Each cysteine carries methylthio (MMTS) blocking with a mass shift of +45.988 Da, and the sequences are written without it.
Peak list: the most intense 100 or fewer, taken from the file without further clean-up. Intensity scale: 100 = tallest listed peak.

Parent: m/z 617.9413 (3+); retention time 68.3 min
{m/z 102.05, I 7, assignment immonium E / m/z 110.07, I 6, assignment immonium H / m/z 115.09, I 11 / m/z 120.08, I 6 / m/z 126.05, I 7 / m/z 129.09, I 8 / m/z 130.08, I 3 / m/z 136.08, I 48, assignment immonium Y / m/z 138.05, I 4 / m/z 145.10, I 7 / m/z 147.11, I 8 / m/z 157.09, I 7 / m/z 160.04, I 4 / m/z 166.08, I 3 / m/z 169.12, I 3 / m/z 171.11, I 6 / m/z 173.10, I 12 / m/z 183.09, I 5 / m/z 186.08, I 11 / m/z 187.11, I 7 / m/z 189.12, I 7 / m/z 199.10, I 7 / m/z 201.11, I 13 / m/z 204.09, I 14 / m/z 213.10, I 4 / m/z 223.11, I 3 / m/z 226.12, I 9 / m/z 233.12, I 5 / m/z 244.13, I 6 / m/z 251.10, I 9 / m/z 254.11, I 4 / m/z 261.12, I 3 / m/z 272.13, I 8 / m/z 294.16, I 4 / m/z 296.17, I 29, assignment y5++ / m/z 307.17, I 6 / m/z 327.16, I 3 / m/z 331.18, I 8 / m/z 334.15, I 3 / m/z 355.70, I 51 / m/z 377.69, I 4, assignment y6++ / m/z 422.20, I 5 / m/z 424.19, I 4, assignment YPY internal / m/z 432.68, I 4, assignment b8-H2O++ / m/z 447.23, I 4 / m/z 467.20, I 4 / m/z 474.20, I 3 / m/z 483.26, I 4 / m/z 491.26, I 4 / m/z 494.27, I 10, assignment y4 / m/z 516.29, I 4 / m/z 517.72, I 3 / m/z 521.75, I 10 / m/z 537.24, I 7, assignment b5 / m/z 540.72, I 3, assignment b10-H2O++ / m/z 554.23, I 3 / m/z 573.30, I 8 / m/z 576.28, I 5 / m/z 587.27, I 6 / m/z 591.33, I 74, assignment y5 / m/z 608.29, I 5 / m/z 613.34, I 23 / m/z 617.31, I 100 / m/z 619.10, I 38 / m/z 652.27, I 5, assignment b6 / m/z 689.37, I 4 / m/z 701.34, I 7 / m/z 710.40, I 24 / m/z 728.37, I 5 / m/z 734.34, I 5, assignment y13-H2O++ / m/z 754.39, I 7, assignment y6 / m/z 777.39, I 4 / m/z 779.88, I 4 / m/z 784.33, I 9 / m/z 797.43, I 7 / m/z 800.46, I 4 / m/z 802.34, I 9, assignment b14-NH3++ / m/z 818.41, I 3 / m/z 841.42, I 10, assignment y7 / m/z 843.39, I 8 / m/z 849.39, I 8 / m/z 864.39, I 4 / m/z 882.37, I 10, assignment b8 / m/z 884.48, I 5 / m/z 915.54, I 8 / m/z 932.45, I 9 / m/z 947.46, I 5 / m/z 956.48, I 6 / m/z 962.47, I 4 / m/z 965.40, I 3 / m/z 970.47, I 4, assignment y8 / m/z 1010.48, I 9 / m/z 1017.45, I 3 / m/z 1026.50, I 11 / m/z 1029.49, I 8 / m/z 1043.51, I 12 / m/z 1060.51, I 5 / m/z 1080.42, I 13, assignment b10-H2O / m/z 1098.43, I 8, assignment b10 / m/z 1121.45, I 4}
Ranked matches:
#1 DNHGIDTEESYPYVGR (prob. 90%)
PTMs: none
Elemental formula: C79H114N22O30
Precursor mass error: -2.7 ppm
Intensity explained: 28%
Backbone bonds with an ion: 7 of 15
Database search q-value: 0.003
Protein's organism: Heligmosomoides polygyrus
Residues the ladder does not order: D1-I5, T7-E8, Y13-R16

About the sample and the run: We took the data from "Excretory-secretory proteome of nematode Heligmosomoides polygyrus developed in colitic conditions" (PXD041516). Species of origin: Heligmosomoides polygyrus bakeri. The sample: material: excretory-secretory products; time: L4 stage (6 days post infection). Protease used: trypsin. The mass spectrometer used for acquisition was LTQ Orbitrap Elite.